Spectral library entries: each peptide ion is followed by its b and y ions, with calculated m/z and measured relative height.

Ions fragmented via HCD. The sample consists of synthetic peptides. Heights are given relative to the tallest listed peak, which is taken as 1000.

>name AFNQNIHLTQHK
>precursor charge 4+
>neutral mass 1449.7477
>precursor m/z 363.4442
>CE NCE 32
142.589 (53) (y2(2+));
147.113 (866) (y1);
219.113 (343) (b2);
284.172 (892) (y2);
313.685 (172) (y5(2+));
382.214 (886) (y6(2+));
412.230 (160) (y3);
438.756 (323) (y7(2+));
495.778 (227) (y8(2+));
513.278 (1000) (y4);
626.362 (967) (y5);
763.421 (696) (y6)

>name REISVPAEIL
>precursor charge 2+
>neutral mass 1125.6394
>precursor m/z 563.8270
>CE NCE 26
132.102 (38) (y1);
245.186 (134) (y2);
341.698 (48) (b6(2+));
374.229 (8) (y3);
377.216 (43) (b7(2+));
399.235 (7) (b3);
441.738 (125) (b8(2+));
445.266 (2) (y4);
486.267 (9) (b4);
498.280 (25) (b9(2+));
542.318 (100) (y5);
585.336 (412) (b5);
641.387 (3) (y6);
682.388 (2) (b6);
753.425 (127) (b7);
882.468 (1000) (b8);
995.552 (94) (b9)

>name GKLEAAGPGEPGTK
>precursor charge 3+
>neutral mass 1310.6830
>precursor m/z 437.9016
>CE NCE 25
147.113 (17) (y1);
186.124 (32) (b2);
201.621 (64) (y4(2+));
248.160 (12) (y2);
250.147 (9) (b5(2+));
285.666 (38) (b6(2+));
299.208 (12) (b3);
305.182 (16) (y3);
314.177 (34) (b7(2+));
343.179 (1000) (y7(2+));
362.703 (2) (b8(2+));
371.690 (277) (y8(2+));
391.214 (6) (b9(2+));
402.235 (362) (y4);
407.209 (10) (y9(2+));
428.250 (32) (b4);
442.727 (5) (y10(2+));
455.735 (5) (b10(2+));
499.287 (135) (b5);
504.261 (3) (b11(2+));
531.277 (37) (y5);
563.791 (2) (y12(2+));
570.325 (123) (b6);
588.299 (358) (y6);
627.346 (286) (b7);
685.352 (247) (y7);
742.373 (123) (y8);
781.420 (32) (b9);
813.410 (10) (y9);
884.447 (7) (y10);
910.463 (18) (b10)

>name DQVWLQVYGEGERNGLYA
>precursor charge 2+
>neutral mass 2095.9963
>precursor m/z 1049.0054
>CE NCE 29
244.093 (812) (b2);
253.118 (142) (y2);
343.161 (1000) (b3);
529.241 (546) (b4);
642.325 (352) (b5);
693.368 (170) (y6);
770.383 (168) (b6);
869.452 (213) (b7);
879.432 (361) (y8);
1008.474 (136) (y9);
1032.515 (172) (b8);
1065.496 (760) (y10);
1228.559 (832) (y11);
1327.628 (325) (y12);
1455.686 (299) (y13);
1568.770 (122) (y14)

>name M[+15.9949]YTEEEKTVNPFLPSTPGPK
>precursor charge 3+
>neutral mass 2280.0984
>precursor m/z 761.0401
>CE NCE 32
147.113 (46) (y1);
244.166 (79) (y2);
301.187 (33) (y3);
311.106 (206) (b2);
342.190 (143) (y7(2+));
398.240 (481) (y4);
412.154 (50) (b3);
499.287 (60) (y5);
520.792 (58) (y10(2+));
586.320 (40) (y6);
621.271 (33) (b10(2+));
683.372 (1000) (y7);
796.456 (259) (y8);
935.483 (55) (y17(2+));
943.525 (74) (y9);
986.007 (64) (y18(2+));
1040.578 (278) (y10);
1127.493 (36) (b9);
1154.620 (62) (y11);
1241.535 (78) (b10)

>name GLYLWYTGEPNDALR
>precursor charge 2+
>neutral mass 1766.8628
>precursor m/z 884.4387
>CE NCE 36
171.113 (128) (b2);
175.119 (460) (y1);
288.203 (40) (y2);
334.176 (771) (b3);
359.240 (570) (y3);
447.260 (47) (b4);
588.310 (53) (y5);
633.340 (68) (b5);
685.363 (1000) (y6);
814.405 (50) (y7);
871.427 (443) (y8);
954.472 (63) (b8);
972.474 (693) (y9);
1135.538 (845) (y10);
1321.617 (468) (y11)

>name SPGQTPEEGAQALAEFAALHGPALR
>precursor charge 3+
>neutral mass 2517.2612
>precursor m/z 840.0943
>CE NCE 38
175.119 (292) (y1);
185.092 (301) (b2);
242.114 (175) (b3);
288.203 (50) (y2);
325.690 (254) (y6(2+));
370.172 (274) (b4);
382.232 (21) (y7(2+));
417.751 (57) (y8(2+));
453.269 (77) (y9(2+));
456.293 (272) (y4);
471.220 (268) (b5);
513.314 (1000) (y5);
526.804 (52) (y10(2+));
626.844 (30) (y12(2+));
650.373 (873) (y6);
697.315 (73) (b7);
763.457 (330) (y7);
826.358 (78) (b8);
834.494 (459) (y8);
846.963 (33) (y17(2+));
883.379 (182) (b9);
905.532 (490) (y9);
954.416 (134) (b10);
1024.532 (86) (y20(2+));
1052.600 (382) (y10);
1080.521 (30) (b22(2+));
1082.475 (81) (b11);
1153.512 (168) (b12);
1181.643 (388) (y11);
1252.680 (547) (y12);
1365.764 (271) (y13);
1436.801 (177) (y14);
1564.859 (71) (y15);
1692.918 (34) (y17)

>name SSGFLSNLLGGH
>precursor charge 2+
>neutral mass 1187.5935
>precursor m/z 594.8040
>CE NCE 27
156.077 (97) (y1);
175.071 (145) (b2);
213.098 (80) (y2);
232.093 (143) (b3);
270.120 (367) (y3);
379.161 (230) (b4);
383.204 (252) (y4);
405.727 (48) (y8(2+));
479.261 (45) (y9(2+));
492.245 (118) (b5);
496.288 (113) (y5);
507.772 (29) (y10(2+));
551.288 (26) (y11(2+));
579.277 (16) (b6);
610.331 (208) (y6);
693.320 (8) (b7);
697.363 (1000) (y7);
806.404 (32) (b8);
810.447 (728) (y8);
919.488 (14) (b9);
957.515 (98) (y9);
1014.537 (234) (y10);
1101.569 (10) (y11)

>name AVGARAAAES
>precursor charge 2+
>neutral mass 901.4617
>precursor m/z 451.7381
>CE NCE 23
106.050 (218) (y1);
171.113 (442) (b2);
228.134 (39) (b3);
235.092 (69) (y2);
299.171 (20) (b4);
299.177 (20) (b7(2+));
306.130 (31) (y3);
334.696 (22) (b8(2+));
366.685 (24) (y8(2+));
399.217 (245) (b9(2+));
416.220 (42) (y9(2+));
455.272 (20) (b5);
597.347 (115) (b7);
604.305 (29) (y6);
668.384 (297) (b8);
675.342 (31) (y7);
732.363 (1000) (y8);
797.426 (379) (b9)

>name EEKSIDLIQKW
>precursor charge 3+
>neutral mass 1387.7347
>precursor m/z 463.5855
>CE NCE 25
205.097 (112) (y1);
231.129 (38) (y3(2+));
259.092 (17) (b2);
287.671 (389) (y4(2+));
333.192 (360) (y2);
344.213 (155) (y5(2+));
351.669 (47) (b6(2+));
387.187 (13) (b3);
401.727 (15) (y6(2+));
408.211 (39) (b7(2+));
461.251 (1000) (y3);
464.753 (12) (b8(2+));
474.219 (17) (b4);
565.832 (92) (y9(2+));
574.335 (880) (y4);
587.304 (41) (b5);
592.830 (17) (b10(2+));
630.353 (31) (y10(2+));
687.419 (257) (y5);
702.330 (424) (b6);
802.446 (112) (y6);
815.415 (357) (b7);
928.499 (19) (b8)

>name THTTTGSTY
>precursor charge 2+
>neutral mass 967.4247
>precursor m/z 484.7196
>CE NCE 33
182.081 (1000) (y1);
239.114 (551) (b2);
283.129 (229) (y2);
340.162 (204) (b3);
599.278 (103) (b6);
686.310 (104) (b7)

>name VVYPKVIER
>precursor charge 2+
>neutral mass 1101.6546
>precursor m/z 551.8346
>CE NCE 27
175.119 (101) (y1);
199.144 (351) (b2);
322.708 (38) (y5(2+));
362.207 (98) (b3);
371.235 (359) (y6(2+));
417.246 (27) (y3);
452.766 (1000) (y7(2+));
502.300 (135) (y8(2+));
516.314 (79) (y4);
644.409 (58) (y5);
741.462 (811) (y6);
904.525 (383) (y7);
928.550 (24) (b8);
1003.594 (27) (y8)